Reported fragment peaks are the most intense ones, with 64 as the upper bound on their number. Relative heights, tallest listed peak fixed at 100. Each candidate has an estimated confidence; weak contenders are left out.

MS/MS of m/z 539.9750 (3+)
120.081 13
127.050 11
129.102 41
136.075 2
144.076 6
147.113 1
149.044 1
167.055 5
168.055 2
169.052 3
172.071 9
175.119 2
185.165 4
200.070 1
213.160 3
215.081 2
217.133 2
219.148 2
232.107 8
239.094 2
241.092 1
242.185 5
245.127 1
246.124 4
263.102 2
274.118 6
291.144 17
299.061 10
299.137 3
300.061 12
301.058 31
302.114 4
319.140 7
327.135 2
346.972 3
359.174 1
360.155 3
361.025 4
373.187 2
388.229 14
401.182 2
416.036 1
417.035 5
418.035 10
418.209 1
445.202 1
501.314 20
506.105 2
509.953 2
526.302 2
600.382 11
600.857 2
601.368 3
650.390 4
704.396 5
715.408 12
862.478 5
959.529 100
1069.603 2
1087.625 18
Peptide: [Carbamidomethyl]-NFVLKPFDVINVR
Conf.: 85%
Alternatives: something else (15%)
Monoisotopic mass: 1616.9039 Da
Error: -0.4 ppm
Cleavages seen: 11 of 12
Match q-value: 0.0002
From protein: Polysaccharide export protein (Fjoh_0353, A5FN31)
Location: 568-580
Order not fixed by the main ion series: N11-V12
Peak annotations: 959.529: y8, 501.314: y4, 1087.625: y9, 291.144: a2, 388.229: y3, 120.081: imm. F, 715.408: y6, 600.382: y5, 172.071: b1, 319.140: b2, 144.076: a1, 242.185: internal LK, 862.478: y7, 185.165: internal VL-CO, 650.390: y11++, 302.114: b2-NH3, 360.155: internal PFD, 213.160: internal VL, 175.119: y1, 263.102: internal FD, 217.133: internal PF-CO, 600.857: y10++, 401.182: b3-NH3, 418.209: b3, 245.127: internal PF

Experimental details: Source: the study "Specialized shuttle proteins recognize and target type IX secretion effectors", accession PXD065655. The biological material was derived from Flavobacterium johnsoniae. Recorded for this sample: strain: CJ1827 (streptomycin-resistant derivative of ATCC 17061); material: cell lysate; medium: Casitone Yeast Extract (CYE); extract: anti-GFP co-immunoprecipitation after DSSO cross-linking. Proteins were cut into peptides with trypsin. Acquired on Q Exactive Plus. Fragment peaks have been charge-reduced to 1+ wherever their charge could be determined.